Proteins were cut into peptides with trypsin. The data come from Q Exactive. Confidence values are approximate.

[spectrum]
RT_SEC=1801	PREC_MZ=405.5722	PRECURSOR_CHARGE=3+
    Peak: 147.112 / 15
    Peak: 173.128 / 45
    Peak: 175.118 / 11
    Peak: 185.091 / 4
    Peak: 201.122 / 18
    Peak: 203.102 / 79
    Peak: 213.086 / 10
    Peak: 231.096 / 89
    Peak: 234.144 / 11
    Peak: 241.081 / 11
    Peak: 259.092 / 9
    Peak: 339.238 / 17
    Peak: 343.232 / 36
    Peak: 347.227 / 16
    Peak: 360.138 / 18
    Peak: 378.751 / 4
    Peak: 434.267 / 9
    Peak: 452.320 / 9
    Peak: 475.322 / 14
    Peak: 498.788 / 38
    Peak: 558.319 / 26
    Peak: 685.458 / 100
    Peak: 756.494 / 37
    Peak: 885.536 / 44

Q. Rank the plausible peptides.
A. VTEEAPLKLSK
Est. probability: 0.99
Competing matches: nothing close

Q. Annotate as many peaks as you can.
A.
y1: 147.11
y2: 234.14
y3: 347.23
y4: 475.32
y6: 685.46
y6(2+): 343.23
y7: 756.49
y7(2+): 378.75
y8: 885.54
y10(2+): 558.32
b2: 201.12
y8-18(2+): 434.27
y9-18(2+): 498.79
a2: 173.13
TE-28 internal: 203.10
TE-18 internal: 213.09
TE internal: 231.10
EE-18 internal: 241.08
EE internal: 259.09
PLK internal: 339.24
TEE internal: 360.14
PLKL internal: 452.32

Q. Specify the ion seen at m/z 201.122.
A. For m/z 201.122, the assignment is b2: the first 2 residues (VT), charge 1+.

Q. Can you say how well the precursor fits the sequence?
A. We calculate m/z 405.5712, so the error is +2.4 ppm.

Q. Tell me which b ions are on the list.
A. b2.